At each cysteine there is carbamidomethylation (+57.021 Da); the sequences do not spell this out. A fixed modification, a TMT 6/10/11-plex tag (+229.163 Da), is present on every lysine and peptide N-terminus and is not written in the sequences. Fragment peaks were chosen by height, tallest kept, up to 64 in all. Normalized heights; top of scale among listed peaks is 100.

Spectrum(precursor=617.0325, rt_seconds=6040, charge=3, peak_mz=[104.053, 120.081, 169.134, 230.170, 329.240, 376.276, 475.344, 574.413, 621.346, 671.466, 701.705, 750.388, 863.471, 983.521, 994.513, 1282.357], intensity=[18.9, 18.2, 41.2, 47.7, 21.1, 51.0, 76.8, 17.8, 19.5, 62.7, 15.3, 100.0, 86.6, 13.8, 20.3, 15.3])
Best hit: VYEELMAIPVVK
Certainty: confident, 99%
Modified residues: only the fixed ones; Elemental formula: C81[13C]8H147N15[15N]2O22S; Theoretical neutral mass: 1848.0836 Da; Precursor mass error: -4.3 ppm; Share of listed intensity explained: 83%; Bond coverage: 9 of 11; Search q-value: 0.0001; Measured neutral mass: 1848.076 Da; Order not shown by the fragments: Y2-E3, A7-I8
Labelled peaks: 376.28: y_1, 475.34: y_2, 574.41: y_3, 671.47: y_4, 329.24: b_1, 621.35: b_3, 750.39: b_4, 863.47: b_5, 994.51: b_6, 104.05: M immonium, 230.17: whole tag

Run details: In terms of species, the sample is from Danio rerio. The sample: material: liver; time: 21 days exposure. Proteins were proteolysed with trypsin. Note that the instrument was Q Exactive.